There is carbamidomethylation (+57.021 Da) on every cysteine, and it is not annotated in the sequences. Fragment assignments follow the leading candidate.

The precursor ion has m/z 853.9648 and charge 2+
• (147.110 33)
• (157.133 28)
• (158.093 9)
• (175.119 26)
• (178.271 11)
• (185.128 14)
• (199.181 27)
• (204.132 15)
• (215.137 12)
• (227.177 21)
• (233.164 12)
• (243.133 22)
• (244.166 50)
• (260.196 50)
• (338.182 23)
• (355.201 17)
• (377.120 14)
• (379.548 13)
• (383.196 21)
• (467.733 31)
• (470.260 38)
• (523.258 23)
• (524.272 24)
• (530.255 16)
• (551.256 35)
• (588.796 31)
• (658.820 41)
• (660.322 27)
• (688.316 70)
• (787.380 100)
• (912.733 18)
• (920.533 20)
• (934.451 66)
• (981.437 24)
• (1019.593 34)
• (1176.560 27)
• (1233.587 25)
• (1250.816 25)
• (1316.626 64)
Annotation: 260.20 (y2), 920.53 (y8), 185.13 (b2), 551.26 (b5), 688.32 (b6), 787.38 (b7), 934.45 (b8), 467.73 (b8 2+), 524.27 (b9 2+), 1176.56 (b10), 588.80 (b10 2+), 1233.59 (b11), 1316.63 (b12-H2O), 658.82 (b12-H2O 2+), 157.13 (a2), 523.26 (a5), 660.32 (a6), 199.18 (internal IL-CO), 215.14 (internal TI), 227.18 (internal IL), 243.13 (internal LE)
Top candidate: ALNDHHVFLEGTILK
Confidence in the match: 50%
Alternative assignments: ALNDHHVFLEGTLLK (50%)
These differ only by I and L, which have the same mass.

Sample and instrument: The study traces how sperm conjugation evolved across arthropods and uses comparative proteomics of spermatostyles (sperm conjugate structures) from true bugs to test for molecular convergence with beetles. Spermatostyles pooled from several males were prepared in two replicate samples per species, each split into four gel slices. Conditions of this sample: organism: Cuerna striata; material: spermatostyles (pooled from several males); extract: SDS-PAGE gel slice, in-gel tryptic digest; fraction: gel slice 3. The digestion used trypsin. MS used: Orbitrap Fusion Lumos.